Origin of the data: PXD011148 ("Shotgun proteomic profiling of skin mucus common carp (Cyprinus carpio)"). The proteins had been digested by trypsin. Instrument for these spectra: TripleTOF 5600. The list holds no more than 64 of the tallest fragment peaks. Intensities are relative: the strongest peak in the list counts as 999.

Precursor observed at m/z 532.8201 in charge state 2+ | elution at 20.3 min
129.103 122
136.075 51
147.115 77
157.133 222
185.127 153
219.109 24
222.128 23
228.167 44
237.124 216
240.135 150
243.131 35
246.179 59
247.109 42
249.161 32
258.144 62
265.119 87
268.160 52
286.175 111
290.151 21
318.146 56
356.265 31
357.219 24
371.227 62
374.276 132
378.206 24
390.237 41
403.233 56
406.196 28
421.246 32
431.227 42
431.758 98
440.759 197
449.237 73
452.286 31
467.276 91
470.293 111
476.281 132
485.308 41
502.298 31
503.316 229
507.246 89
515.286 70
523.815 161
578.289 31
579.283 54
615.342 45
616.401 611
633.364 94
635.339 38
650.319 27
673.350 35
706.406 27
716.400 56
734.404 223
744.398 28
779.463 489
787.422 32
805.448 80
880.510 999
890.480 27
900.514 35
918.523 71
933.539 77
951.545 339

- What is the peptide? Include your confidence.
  {"LATYLEKVK": "99%"}

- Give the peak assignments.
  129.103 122 y(1)-H2O
136.075 51 immonium Y
147.115 77 y(1)
157.133 222 a(2)
185.127 153 b(2)
219.109 24 ?
222.128 23 ?
228.167 44 ?
237.124 216 TY-CO internal
240.135 150 EK-H2O internal
243.131 35 LE internal
246.179 59 y(2)
247.109 42 TY-H2O internal
249.161 32 ?
258.144 62 EK internal
265.119 87 TY internal
268.160 52 b(3)-H2O
286.175 111 b(3)
290.151 21 ?
318.146 56 ?
356.265 31 y(3)-H2O
357.219 24 ?
371.227 62 LEK internal
374.276 132 y(3)
378.206 24 ?
390.237 41 y(6)++
403.233 56 ?
406.196 28 YLE internal
421.246 32 a(4)
431.227 42 b(4)-H2O
431.758 98 y(7)-H2O++
440.759 197 y(7)++
449.237 73 b(4)
452.286 31 ?
467.276 91 y(8)-H2O++
470.293 111 LEKV internal
476.281 132 y(8)++
485.308 41 y(4)-H2O
502.298 31 ?
503.316 229 y(4)
507.246 89 TYLE internal
515.286 70 ?
523.815 161 precursor-H2O++
578.289 31 ?
579.283 54 ?
615.342 45 ?
616.401 611 y(5)
633.364 94 ?
635.339 38 ?
650.319 27 ?
673.350 35 b(6)-H2O
706.406 27 ?
716.400 56 ?
734.404 223 ?
744.398 28 ?
779.463 489 y(6)
787.422 32 ?
805.448 80 ?
880.510 999 y(7)
890.480 27 ?
900.514 35 b(8)-H2O
918.523 71 b(8)
933.539 77 y(8)-H2O
951.545 339 y(8)

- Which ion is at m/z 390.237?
  It is y(6)++ at m/z 390.237: the last 6 residues (YLEKVK), charge 2+.

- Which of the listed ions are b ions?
  b2, b3, b4 and b8.